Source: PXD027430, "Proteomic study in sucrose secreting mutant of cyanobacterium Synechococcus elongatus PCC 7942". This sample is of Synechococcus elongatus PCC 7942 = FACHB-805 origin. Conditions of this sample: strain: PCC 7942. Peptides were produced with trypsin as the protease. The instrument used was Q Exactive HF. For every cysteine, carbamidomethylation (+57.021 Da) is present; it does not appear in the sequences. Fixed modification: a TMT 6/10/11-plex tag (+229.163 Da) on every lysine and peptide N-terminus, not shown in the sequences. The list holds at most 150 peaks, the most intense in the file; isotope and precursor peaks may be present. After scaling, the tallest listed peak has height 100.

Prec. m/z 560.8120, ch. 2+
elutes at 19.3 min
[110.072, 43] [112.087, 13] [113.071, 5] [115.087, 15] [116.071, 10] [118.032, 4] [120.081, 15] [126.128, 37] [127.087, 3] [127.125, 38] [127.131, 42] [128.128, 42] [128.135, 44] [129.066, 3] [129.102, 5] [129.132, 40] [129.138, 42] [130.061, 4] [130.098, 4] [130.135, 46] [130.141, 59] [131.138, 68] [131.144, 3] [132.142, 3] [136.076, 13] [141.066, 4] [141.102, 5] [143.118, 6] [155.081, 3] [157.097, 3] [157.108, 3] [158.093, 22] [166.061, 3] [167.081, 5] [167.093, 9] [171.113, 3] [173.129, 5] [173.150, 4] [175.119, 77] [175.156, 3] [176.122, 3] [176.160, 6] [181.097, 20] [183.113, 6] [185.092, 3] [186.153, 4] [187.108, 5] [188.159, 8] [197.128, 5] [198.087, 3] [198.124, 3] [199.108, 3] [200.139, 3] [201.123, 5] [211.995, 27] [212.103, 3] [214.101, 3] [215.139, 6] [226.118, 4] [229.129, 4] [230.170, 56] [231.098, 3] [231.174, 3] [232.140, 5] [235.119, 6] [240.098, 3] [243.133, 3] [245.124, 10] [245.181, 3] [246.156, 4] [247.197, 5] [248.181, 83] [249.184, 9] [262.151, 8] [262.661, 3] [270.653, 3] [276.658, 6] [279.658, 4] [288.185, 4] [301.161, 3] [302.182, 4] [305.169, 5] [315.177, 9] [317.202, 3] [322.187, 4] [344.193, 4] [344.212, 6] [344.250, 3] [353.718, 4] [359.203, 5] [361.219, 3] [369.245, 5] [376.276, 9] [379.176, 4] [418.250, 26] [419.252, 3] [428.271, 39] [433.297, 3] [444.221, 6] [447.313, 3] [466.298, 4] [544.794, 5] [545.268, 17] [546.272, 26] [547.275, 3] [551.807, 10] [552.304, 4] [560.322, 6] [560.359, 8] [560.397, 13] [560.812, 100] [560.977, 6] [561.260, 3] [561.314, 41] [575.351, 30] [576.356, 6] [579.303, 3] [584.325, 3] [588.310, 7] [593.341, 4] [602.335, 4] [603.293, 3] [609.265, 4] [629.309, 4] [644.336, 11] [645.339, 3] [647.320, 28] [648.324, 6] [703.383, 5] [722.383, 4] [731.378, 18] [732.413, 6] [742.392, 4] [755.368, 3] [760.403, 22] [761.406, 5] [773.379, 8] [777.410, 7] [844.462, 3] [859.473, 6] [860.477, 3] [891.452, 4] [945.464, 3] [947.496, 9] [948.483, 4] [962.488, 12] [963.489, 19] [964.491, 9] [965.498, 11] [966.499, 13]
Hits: {"NSDTIVSR": "99%"}
Modified residues: only the fixed ones; Mass error: +0.7 ppm; Cleavages seen: 6 of 7; Protein's organism: Synechococcus sp.; Residues whose order the peaks leave open: S2-D3
Ions assigned: 560.81 (prec^2) | 175.12 (y1) | 131.14 (reporter) | 130.14 (reporter) | 230.17 (intact tag) | 130.14 (reporter) | 128.14 (reporter) | 127.13 (reporter) | 129.14 (reporter) | 128.13 (reporter) | 561.31 (prec^2 isotope) | 129.13 (reporter) | 127.13 (reporter) | 126.13 (reporter) | 575.35 (y5) | 647.32 (b4) | 546.27 (b3) | 158.09 (y1-NH3) | 760.40 (b5) | 112.09 (immonium R-NH3) | 245.12 (y2-NH3) | 551.81 (prec-H2O^2) | 262.15 (y2) | 777.41 (y7) | 344.21 (b1) | 732.41 (a5) | 648.32 (b4 isotope) | 859.47 (b6) | 576.36 (y5 isotope) | 761.41 (b5 isotope) | 344.19 (y3-NH3) | 552.30 (prec-H2O^2 isotope) | 742.39 (b5-H2O) | 629.31 (b4-H2O) | 157.11 (y1-H2O) | 231.17 (intact tag isotope) | 361.22 (y3) | 547.28 (b3 isotope) | 860.48 (b6 isotope) | 131.14 (reporter) | 176.12 (y1 isotope) | 132.14 (reporter isotope)